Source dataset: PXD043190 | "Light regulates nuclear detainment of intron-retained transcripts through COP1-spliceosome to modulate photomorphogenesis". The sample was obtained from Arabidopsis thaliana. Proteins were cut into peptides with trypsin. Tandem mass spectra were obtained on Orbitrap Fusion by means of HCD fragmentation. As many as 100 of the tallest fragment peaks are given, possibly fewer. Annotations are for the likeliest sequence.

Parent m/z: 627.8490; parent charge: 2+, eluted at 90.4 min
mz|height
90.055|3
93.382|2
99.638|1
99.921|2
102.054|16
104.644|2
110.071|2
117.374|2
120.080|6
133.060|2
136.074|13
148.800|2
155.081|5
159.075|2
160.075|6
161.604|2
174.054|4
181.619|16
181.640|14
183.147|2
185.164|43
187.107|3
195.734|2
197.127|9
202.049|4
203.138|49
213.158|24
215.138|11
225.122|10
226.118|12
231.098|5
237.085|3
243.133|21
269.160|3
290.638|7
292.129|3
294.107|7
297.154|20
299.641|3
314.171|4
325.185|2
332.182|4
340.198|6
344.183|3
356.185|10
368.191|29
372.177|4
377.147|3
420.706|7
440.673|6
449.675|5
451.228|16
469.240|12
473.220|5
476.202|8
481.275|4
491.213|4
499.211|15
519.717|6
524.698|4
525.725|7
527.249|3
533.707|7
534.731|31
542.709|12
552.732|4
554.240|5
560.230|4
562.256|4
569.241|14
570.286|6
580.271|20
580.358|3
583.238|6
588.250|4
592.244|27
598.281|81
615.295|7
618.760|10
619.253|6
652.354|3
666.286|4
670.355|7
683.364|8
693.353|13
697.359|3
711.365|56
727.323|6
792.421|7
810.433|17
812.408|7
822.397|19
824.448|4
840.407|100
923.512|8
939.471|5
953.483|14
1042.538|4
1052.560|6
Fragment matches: y1 90.055, y2 203.138, y3 332.182, y11 1042.538, b2 213.158, b9 810.433, b10 923.512, b11 1052.560, y3-18 314.171, b9-18 792.421, a2 185.164, immonium E 102.054
Peptide candidates:
* IVPGAAATEIELA [low, 60%]